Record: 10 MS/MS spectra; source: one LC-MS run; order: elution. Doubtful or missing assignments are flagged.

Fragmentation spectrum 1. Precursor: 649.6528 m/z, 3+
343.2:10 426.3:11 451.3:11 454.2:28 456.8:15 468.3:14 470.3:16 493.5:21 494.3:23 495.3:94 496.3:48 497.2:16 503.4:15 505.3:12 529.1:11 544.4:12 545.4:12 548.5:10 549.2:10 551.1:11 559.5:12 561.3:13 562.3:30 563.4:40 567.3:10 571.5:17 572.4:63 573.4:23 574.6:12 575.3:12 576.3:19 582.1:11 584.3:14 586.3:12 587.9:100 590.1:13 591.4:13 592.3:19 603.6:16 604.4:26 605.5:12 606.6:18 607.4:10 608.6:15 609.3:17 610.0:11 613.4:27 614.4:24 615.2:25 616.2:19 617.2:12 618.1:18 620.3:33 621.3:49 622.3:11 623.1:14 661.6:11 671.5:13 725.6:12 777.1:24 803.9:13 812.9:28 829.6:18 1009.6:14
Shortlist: not identified

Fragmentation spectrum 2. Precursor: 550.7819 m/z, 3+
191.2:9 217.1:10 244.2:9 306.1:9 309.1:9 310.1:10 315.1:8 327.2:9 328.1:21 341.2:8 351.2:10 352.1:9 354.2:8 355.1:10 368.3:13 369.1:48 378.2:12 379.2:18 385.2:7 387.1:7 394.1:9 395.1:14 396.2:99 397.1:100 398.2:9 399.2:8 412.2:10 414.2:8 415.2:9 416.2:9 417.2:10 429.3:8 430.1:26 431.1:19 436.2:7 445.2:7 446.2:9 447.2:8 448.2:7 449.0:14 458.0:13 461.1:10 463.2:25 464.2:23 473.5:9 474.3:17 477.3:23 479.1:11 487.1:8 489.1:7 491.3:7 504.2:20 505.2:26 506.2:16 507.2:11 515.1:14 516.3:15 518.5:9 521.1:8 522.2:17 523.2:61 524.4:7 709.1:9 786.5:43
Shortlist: no confident match

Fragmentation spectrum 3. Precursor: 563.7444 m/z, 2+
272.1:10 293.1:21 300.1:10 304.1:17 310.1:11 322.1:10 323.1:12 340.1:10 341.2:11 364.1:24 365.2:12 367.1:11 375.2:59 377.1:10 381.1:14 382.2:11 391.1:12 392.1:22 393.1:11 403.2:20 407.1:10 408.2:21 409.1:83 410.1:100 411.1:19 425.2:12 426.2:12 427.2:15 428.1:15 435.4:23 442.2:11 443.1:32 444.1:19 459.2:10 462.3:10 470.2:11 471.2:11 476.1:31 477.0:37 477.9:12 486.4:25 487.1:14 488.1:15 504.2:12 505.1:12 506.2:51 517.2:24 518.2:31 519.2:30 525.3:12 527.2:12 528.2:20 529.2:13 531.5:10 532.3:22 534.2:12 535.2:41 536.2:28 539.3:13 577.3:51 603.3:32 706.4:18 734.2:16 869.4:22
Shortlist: {"EQYEAMAER": "fairly confident, 95%"}
Elemental formula: C46H71N13O18S; Order not fixed by the main ion series: E1-Q2, E8-R9
Ion assignments: 304.1 = y2 | 375.2 = y3 | 506.2 = y4 | 577.3 = y5 | 706.4 = y6 | 869.4 = y7 | 403.2 = b3-H2O | 603.3 = b5-H2O | 734.2 = b6-H2O

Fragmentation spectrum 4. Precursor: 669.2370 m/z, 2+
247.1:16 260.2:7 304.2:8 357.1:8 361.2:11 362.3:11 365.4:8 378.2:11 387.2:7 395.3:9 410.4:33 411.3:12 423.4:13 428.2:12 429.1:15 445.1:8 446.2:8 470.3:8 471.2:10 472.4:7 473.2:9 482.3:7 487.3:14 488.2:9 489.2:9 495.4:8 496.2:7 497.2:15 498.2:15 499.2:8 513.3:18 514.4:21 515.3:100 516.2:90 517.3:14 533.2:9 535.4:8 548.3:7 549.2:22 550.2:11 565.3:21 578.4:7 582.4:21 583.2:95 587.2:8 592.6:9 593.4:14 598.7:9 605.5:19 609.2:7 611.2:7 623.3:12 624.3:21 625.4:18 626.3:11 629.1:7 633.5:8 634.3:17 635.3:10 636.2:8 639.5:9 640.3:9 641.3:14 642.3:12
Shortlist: unknown

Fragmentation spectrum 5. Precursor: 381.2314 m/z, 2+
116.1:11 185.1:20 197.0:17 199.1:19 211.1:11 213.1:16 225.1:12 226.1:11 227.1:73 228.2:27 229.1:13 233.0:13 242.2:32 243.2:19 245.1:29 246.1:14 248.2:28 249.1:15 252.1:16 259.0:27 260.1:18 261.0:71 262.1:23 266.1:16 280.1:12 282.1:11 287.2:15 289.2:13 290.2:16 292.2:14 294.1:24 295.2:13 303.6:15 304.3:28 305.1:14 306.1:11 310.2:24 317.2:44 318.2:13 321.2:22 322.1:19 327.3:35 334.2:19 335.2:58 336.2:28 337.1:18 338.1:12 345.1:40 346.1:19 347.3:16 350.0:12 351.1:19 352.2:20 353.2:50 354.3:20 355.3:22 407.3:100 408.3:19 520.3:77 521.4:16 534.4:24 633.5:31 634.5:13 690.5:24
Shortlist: {"AGLLPYK": "leaning, 75%"}
Ion assignments: 310.2 = y2 | 407.3 = y3 | 520.3 = y4 | 261.0 = y4^2+ | 633.5 = y5 | 317.2 = y5^2+ | 690.5 = y6 | 242.2 = b3 | 355.3 = b4 | 292.2 = y2-H2O | 408.3 = y3 isotope | 521.4 = y4 isotope | 634.5 = y5 isotope

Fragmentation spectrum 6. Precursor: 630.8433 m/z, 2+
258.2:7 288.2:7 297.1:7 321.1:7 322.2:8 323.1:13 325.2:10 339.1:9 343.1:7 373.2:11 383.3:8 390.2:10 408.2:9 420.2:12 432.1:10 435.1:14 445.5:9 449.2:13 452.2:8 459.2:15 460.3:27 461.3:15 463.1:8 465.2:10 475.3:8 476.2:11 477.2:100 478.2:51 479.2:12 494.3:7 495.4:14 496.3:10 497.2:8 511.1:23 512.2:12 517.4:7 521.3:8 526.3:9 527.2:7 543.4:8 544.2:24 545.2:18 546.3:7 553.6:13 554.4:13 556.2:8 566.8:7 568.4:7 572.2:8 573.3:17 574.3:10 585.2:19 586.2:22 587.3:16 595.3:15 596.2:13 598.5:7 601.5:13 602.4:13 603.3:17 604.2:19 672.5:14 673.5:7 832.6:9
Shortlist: no reliable match

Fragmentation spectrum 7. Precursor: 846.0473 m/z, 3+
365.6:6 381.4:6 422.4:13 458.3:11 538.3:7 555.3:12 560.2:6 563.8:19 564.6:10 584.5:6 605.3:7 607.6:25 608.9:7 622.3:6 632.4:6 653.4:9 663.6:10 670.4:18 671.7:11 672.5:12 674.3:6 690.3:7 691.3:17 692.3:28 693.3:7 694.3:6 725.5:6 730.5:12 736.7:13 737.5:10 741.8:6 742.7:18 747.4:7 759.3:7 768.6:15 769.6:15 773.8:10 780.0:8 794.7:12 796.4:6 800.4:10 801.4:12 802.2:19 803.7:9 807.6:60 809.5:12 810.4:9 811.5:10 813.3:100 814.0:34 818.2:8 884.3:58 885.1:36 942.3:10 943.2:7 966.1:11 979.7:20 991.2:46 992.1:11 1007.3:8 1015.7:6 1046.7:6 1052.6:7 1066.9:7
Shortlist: unassigned

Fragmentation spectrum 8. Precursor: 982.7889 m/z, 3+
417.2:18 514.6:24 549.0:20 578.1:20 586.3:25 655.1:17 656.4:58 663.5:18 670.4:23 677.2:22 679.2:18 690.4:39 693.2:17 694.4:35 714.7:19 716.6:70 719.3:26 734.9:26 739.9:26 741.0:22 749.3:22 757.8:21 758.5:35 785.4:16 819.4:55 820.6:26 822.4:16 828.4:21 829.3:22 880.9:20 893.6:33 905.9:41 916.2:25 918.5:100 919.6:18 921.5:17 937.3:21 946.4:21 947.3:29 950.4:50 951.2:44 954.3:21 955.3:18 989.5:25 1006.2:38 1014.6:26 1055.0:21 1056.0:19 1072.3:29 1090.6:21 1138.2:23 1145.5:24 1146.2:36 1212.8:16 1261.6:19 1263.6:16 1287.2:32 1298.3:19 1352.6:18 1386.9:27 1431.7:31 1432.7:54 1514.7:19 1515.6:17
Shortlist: unidentified

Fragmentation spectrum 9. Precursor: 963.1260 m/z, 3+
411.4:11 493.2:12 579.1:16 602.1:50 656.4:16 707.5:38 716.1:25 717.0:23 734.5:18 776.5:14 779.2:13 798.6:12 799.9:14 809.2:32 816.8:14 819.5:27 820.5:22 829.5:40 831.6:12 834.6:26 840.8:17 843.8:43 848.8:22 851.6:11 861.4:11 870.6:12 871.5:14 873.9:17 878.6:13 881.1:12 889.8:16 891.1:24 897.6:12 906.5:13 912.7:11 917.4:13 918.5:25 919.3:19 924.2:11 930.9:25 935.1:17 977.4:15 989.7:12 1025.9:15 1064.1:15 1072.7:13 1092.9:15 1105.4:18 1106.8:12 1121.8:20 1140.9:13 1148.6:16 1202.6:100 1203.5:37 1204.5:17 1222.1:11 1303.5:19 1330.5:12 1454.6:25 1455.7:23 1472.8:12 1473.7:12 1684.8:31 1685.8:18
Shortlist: no confident match

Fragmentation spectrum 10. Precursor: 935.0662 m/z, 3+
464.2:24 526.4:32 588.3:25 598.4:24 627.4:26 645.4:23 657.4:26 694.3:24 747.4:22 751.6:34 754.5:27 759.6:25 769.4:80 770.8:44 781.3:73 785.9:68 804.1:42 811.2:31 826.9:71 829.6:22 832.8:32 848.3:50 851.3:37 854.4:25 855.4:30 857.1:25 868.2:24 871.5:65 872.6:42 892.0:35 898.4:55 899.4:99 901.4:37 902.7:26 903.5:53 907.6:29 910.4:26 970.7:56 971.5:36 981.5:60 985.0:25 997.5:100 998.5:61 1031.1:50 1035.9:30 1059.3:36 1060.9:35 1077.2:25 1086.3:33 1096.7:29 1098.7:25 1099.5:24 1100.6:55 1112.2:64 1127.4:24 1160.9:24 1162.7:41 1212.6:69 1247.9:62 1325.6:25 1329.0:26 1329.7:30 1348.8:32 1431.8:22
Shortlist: {"GHDAYDDGIDGSDYDILAEDDAAVYK": "fairly confident, 90%"}
Elemental formula: C120H171N29O49; Taxon: Trypanosoma cruzi; Order not fixed by the main ion series: G1-D10, G11-I16, A23-Y25
Ion assignments: 781.3 = y7 | 910.4 = y8 | 981.5 = y9 | 1059.3 = b10 | 855.4 = b16^2+ | 1127.4 = b21^2+ | 1162.7 = b22^2+ | 1329.0 = b25^2+ | 902.7 = b17-H2O^2+ | 1247.9 = y23^2+ or b24^2+

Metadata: In terms of species, the sample is from Trypanosoma cruzi Dm28c. Sample conditions: strain: Dm28c; treatment: pull-down bait TceIF4AIII. Digest: trypsin. Recorded on LTQ Orbitrap XL ETD. Fragments were measured at unit resolution, so match them within 0.5 m/z.